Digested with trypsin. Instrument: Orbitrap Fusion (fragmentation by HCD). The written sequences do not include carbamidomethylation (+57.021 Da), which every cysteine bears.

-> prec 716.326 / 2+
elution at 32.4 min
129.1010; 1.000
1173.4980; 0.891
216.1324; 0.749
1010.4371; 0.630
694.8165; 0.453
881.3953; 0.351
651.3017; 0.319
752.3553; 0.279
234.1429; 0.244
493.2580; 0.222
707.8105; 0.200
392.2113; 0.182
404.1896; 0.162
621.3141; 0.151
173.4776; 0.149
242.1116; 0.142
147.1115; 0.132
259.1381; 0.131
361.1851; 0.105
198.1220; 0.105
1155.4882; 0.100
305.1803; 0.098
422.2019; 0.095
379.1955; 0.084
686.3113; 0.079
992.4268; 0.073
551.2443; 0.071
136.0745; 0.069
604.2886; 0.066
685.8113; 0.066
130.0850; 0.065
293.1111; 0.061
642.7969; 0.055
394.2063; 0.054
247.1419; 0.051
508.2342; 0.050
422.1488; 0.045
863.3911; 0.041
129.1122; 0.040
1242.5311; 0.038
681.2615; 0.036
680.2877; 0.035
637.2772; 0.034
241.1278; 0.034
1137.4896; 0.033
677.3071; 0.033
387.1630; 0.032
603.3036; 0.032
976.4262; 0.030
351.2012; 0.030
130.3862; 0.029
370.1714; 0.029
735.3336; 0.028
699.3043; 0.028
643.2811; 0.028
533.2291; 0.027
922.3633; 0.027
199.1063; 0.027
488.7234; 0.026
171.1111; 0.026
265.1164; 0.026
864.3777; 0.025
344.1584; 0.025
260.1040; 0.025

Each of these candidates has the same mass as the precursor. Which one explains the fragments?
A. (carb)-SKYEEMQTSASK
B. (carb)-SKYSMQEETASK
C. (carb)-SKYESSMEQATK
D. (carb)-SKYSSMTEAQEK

A; (carb)-SKYEEMQTSASK. Matched b and y ion counts: 15 for A, 9 for B, 9 for C and 8 for D.

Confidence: probable
Assignments:
147.11	y1
234.14	y2
305.18	y3
392.21	y4
493.26	y5
621.31	y6
752.36	y7
881.40	y8
1010.44	y9
1173.50	y10
651.30	y11^2
259.14	b2
422.20	b3
551.24	b4
680.29	b5
129.10	y1-H2O
130.09	y1-NH3
216.13	y2-H2O
603.30	y6-H2O
604.29	y6-NH3
735.33	y7-NH3
863.39	y8-H2O
864.38	y8-NH3
992.43	y9-H2O
1155.49	y10-H2O
241.13	b2-H2O
242.11	b2-NH3
404.19	b3-H2O
533.23	b4-H2O
922.36	b7-NH3
394.21	a3
707.81	precursor-NH3^2
260.10	MQ internal
265.12	YE-CO internal
293.11	YE internal
136.07	immonium Y